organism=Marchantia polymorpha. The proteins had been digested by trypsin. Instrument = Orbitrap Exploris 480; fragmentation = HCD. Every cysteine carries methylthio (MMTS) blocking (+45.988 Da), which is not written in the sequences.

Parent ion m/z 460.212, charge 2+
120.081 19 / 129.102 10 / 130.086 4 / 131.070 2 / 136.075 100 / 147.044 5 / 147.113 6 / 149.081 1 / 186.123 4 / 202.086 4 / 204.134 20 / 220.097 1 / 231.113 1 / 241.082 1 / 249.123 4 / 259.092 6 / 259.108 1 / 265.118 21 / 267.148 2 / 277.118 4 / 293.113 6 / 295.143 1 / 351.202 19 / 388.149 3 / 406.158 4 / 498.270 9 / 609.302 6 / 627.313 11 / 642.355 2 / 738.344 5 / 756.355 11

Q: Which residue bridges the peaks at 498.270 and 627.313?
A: Between the peaks lies a gap of 129.043, matching glutamate (E), for which the residue mass is 129.043.

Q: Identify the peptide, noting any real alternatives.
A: YEEFFGK (high)

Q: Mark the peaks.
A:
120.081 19 [immonium F] / 129.102 10 [y1-H2O] / 130.086 4 [y1-NH3] / 131.070 2 [?] / 136.075 100 [immonium Y] / 147.044 5 [?] / 147.113 6 [y1] / 149.081 1 [?] / 186.123 4 [y2-H2O] / 202.086 4 [?] / 204.134 20 [y2] / 220.097 1 [?] / 231.113 1 [?] / 241.082 1 [int EE-H2O] / 249.123 4 [int EF-CO] / 259.092 6 [int EE] / 259.108 1 [int EF-H2O] / 265.118 21 [a2] / 267.148 2 [int FF-CO] / 277.118 4 [int EF] / 293.113 6 [b2] / 295.143 1 [int FF] / 351.202 19 [y3] / 388.149 3 [int EEF-H2O] / 406.158 4 [int EEF] / 498.270 9 [y4] / 609.302 6 [y5-H2O] / 627.313 11 [y5] / 642.355 2 [?] / 738.344 5 [y6-H2O] / 756.355 11 [y6]

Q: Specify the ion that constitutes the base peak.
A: At m/z 136.075 the ion is immonium Y, which denotes the immonium ion of tyrosine.